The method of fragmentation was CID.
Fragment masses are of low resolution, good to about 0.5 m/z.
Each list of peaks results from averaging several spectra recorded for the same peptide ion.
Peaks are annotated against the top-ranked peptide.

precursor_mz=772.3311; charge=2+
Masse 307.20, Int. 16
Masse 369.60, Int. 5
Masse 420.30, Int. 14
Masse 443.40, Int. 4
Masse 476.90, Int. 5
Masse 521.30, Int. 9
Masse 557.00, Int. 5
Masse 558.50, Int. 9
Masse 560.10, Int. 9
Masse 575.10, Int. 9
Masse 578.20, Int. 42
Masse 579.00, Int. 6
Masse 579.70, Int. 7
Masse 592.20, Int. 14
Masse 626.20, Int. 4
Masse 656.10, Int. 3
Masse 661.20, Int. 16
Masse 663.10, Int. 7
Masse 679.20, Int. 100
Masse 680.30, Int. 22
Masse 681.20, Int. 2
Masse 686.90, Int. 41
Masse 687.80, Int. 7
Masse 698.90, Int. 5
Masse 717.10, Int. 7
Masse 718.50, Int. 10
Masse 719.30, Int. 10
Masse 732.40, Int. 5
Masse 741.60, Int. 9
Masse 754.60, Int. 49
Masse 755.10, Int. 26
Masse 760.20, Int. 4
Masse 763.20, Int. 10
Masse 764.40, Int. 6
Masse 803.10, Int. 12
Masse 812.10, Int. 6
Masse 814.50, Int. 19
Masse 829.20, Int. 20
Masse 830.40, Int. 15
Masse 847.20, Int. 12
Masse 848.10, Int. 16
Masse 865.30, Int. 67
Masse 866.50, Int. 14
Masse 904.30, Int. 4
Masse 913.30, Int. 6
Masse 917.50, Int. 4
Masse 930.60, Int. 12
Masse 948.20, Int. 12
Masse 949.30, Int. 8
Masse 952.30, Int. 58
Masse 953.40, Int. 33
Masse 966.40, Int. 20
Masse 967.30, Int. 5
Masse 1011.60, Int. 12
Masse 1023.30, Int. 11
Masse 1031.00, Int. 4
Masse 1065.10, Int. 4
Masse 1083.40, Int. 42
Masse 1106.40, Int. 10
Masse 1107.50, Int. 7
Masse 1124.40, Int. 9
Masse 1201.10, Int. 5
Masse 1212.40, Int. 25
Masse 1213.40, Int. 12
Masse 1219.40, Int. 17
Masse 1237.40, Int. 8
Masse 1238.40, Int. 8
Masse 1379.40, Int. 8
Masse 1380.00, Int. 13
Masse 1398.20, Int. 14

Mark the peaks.
307.20 is y2 +C[Carbamidomethyl]K | 420.30 is y3 +L | 521.30 is y4 +T | 578.20 is y5 +G | 952.30 is y9 | 476.90 is y9²⁺ | 1083.40 is y10 +M | 1212.40 is y11 +E | 686.90 is y12²⁺ +C[Carbamidomethyl] | 592.20 is b5 | 966.40 is b9 | 1023.30 is b10 +G | 1124.40 is b11 +T | 1237.40 is b12 +L | 760.20 is y7-H2O | 575.10 is b5-NH3 | 661.20 is b6-H2O | 847.20 is b8-H2O | 848.10 is b8-NH3 | 948.20 is b9-H2O | 1106.40 is b11-H2O | 1219.40 is b12-H2O | 1379.40 is b13-H2O | 679.20 is b6 or y6 | 865.30 is y8 or b8 | 763.20 is parent-H2O²⁺ | 953.40 is y9+i | 967.30 is b9+i | 1213.40 is y11+i

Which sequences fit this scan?
1. GNC[Carbamidomethyl]EMSSVTGTLC[Carbamidomethyl]K, probability 99%